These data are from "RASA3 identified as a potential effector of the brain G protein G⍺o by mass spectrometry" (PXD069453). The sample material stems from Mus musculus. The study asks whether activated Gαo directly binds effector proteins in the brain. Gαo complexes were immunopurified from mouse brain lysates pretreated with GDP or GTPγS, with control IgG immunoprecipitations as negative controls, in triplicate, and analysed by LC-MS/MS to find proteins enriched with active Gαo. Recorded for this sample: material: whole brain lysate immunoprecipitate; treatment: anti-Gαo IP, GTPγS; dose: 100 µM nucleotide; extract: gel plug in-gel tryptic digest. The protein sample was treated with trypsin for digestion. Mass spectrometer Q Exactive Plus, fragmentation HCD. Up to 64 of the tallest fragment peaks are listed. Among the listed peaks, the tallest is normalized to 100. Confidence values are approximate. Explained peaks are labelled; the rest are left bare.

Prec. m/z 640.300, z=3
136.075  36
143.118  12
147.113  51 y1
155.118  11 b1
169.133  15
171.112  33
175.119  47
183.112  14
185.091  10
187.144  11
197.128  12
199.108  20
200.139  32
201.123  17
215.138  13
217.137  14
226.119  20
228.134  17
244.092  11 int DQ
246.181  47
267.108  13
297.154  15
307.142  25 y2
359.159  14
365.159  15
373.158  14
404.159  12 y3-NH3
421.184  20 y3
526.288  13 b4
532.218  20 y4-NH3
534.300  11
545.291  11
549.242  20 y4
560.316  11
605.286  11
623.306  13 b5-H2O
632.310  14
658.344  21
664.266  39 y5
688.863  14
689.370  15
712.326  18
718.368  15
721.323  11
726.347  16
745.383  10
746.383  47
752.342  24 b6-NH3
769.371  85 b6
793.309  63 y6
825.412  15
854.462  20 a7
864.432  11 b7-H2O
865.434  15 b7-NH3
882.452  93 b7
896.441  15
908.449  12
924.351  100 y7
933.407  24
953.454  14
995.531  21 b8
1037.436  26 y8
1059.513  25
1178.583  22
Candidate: [Delta:H(2)C(2)]-KLEEDQIIMEDQNC[Carbamidomethyl]K
Confidence: high
Alternative assignments: none
Intensity explained: 47%; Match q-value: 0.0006; From protein: Myosin-9 (Myh9, Q8VDD5); Protein's organism: Mus musculus; Neutral mass: 1917.878 Da